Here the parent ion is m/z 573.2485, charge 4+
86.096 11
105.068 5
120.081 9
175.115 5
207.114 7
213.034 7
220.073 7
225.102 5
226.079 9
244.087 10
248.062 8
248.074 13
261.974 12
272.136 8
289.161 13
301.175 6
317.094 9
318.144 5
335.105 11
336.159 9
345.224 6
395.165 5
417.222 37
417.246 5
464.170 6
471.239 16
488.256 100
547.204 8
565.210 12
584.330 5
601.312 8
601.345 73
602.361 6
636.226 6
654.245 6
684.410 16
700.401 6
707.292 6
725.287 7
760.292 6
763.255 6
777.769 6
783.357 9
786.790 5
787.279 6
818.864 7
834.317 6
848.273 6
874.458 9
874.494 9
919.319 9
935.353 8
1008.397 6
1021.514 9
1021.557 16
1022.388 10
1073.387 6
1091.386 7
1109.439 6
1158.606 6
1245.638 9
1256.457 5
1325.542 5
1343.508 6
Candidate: SC[+57.0215]SFTAAC[+57.0215]C[+57.0215]SHFSSVLAQNR
Match confidence: 99%
Competing matches: none in contention
PTMs: carbamidomethylation on C2, carbamidomethylation on C8 and carbamidomethylation on C9 | Calculated monoisotopic mass: 2288.9725 Da | Precursor mass error: -3.3 ppm | Protein match: Ribonuclease inhibitor (RNH1, P13489) | Taxon: Homo sapiens | Measured neutral mass: 2288.965 Da | Stretches of unproven order: S1-C2, F4-A6, N19-R20
Peak identities: 289.161 y2; 417.222 y3; 488.256 y4; 601.345 y5; 301.175 y5 2+; 700.401 y6; 874.458 y8; 1021.557 y9; 1158.606 y10; 1245.638 y11; 783.357 y13 2+; 818.864 y14 2+; 248.074 b2; 335.105 b3; 654.245 b6; 725.287 b7; 272.136 y2-NH3; 471.239 y4-NH3; 317.094 b3-H2O; 565.210 b5-H2O; 707.292 b7-H2O; 786.790 b14-H2O 2+; 220.073 a2; 318.144 internal SFT-H2O; 336.159 internal SFT; 86.096 imm. L/I; 120.081 imm. F

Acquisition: Sampled organism(s): Homo sapiens. Proteins were cut into peptides with trypsin. The instrument used was TripleTOF 5600.